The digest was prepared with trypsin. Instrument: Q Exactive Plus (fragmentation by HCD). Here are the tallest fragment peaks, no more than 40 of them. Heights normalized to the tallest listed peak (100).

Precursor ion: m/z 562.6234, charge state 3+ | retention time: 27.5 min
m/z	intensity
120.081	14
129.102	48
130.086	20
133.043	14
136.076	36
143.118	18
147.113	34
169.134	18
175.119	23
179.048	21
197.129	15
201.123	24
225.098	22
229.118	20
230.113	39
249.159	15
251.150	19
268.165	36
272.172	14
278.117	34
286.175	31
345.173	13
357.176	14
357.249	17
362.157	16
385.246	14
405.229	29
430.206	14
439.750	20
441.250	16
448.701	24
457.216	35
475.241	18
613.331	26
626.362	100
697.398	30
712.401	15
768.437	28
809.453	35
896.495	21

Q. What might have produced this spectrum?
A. SHHIVDTSPVEISHK
Match probability: 99%
Lower-ranked matches: none in contention

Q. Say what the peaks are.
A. {"129.102": "y1-18", "809.453": "y7", "147.113": "y1", "405.229": "y7^2", "613.331": "y5", "225.098": "b2", "130.086": "y1-17", "229.118": "b4-18^2", "475.241": "b4", "362.157": "b3", "712.401": "y6", "430.206": "b8-18^2", "345.173": "b6^2"}

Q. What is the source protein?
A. Dynein intermediate chain (GL50803_006939, A8BT37, Giardia intestinalis), residues 299 to 313.